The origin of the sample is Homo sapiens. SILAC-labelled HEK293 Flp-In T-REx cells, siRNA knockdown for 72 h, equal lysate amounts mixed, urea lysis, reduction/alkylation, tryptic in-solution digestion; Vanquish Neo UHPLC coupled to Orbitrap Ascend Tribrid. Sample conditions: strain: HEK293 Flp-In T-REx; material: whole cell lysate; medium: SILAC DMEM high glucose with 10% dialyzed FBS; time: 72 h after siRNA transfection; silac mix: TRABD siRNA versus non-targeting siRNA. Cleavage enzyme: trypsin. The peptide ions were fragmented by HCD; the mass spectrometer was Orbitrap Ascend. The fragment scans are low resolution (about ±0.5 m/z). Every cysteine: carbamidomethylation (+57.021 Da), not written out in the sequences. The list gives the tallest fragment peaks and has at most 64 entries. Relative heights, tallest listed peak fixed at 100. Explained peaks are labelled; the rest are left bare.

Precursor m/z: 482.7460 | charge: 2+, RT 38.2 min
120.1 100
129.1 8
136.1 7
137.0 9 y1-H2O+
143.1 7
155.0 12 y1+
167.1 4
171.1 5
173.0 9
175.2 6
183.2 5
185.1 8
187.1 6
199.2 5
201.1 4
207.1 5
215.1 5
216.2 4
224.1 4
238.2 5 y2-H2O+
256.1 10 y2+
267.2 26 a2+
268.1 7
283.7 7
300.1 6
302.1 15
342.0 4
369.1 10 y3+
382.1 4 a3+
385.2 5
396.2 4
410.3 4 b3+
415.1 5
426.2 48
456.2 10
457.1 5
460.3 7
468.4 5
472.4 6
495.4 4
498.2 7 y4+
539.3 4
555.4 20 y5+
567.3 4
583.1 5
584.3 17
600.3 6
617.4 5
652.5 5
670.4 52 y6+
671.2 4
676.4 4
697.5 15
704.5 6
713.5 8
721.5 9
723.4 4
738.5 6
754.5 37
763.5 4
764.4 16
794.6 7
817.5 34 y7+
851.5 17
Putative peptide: FFDGELTK[Label:13C(6)15N(2)]
Posterior probability: 99%
PTMs: a heavy SILAC label on K8 | Calculated mass: 963.4793 Da | Mass error: -1.9 ppm | Matched intensity: 27% | Protein's organism: Homo sapiens